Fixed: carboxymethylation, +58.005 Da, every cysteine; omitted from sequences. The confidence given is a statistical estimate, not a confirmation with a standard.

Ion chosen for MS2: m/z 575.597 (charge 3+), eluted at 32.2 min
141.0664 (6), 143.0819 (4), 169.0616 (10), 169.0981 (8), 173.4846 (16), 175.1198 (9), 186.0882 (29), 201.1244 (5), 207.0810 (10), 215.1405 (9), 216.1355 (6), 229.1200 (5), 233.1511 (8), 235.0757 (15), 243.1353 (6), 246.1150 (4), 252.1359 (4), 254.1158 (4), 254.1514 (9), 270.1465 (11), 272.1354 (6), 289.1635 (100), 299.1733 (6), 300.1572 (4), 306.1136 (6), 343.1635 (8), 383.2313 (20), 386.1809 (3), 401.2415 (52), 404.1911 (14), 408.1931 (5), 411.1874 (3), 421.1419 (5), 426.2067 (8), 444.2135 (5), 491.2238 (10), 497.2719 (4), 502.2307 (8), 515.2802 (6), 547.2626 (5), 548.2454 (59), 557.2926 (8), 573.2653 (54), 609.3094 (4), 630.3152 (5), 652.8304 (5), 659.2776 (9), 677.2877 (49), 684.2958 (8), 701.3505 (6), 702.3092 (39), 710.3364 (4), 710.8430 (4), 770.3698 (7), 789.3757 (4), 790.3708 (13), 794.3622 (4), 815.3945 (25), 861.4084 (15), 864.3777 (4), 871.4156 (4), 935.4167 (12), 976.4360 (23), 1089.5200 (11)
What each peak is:
m/z 175.1198: y(1) +R
m/z 289.1635: y(2) +N
m/z 404.1911: y(3) +N[Deamidated]
m/z 491.2238: y(4) +S
m/z 246.1150: y(4)++
m/z 548.2454: y(5) +G
m/z 677.2877: y(6) +E
m/z 790.3708: y(7) +L
m/z 861.4084: y(8) +A
m/z 976.4360: y(9) +D
m/z 1089.5200: y(10) +I
m/z 609.3094: y(11)++ +K
m/z 652.8304: y(12)++ +S
m/z 710.3364: y(13)++ +D
m/z 789.3757: y(15)++ +SA
m/z 235.0757: b(2) +M[Oxidation]S
m/z 306.1136: b(3) +A
m/z 421.1419: b(4) +D
m/z 864.3777: b(8)
m/z 935.4167: b(9) +A
m/z 272.1354: y(2)-NH3
m/z 386.1809: y(3)-H2O
m/z 659.2776: y(6)-H2O
m/z 871.4156: b(9)-CH4SO
m/z 207.0810: a(2)
m/z 201.1244: int ID-CO
m/z 215.1405: int LE-CO
m/z 216.1355: int SK
m/z 229.1200: int ID
m/z 243.1353: int LE
m/z 300.1572: int IDA
m/z 710.8430: y(13)++ isotope
Peptide: M[Oxidation]SADSKIDALEGSN[Deamidated]NR - 99%
Modified residues: oxidation on M1 and deamidation on N14
Formula: C67H113N21O30S
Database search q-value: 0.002
Neutral mass: 1723.769 Da

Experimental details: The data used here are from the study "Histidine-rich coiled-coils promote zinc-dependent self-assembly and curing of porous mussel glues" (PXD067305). Sample from Mytilus edulis. The enzyme used for digestion was trypsin. Acquired on Orbitrap Fusion.